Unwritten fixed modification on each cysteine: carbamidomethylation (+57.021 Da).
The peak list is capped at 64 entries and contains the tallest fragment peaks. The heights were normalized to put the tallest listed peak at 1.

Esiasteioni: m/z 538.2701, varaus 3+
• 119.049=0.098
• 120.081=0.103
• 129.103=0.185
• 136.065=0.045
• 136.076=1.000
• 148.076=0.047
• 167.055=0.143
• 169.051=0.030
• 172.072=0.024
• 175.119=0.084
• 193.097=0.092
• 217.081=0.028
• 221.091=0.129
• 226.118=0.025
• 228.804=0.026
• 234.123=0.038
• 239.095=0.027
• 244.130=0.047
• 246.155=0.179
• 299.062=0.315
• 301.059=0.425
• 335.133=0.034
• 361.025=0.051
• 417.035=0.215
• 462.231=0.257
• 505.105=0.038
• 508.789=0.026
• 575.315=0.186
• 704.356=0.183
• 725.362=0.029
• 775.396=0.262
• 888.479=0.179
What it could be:
1. YGNFDKLAELSEAR (confident)
Precursor error: -0.5 ppm
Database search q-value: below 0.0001
Species: Caulobacter vibrioides
Measured neutral mass: 1611.788 Da
Order not fixed by the main ion series: F4-D5, S11-E12
Assigned peaks:
136.076  immonium Y
775.396  y7
462.231  y4
575.315  y5
704.356  y6
888.479  y8
246.155  y2
221.091  b2
120.081  immonium F
193.097  a2
175.119  y1
244.130  internal DK
335.133  b3
725.362  y13^2+
217.081  internal SE
508.789  y9^2+
172.072  internal GN

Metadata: Sample source (organism): Caulobacter vibrioides. Conditions of this sample: strain: NA1000 derivative; material: cells; extract: anti-FLAG co-immunoprecipitation after formaldehyde crosslinking. Proteolytic enzyme: trypsin. Acquisition details: instrument Q Exactive Plus, fragmentation HCD.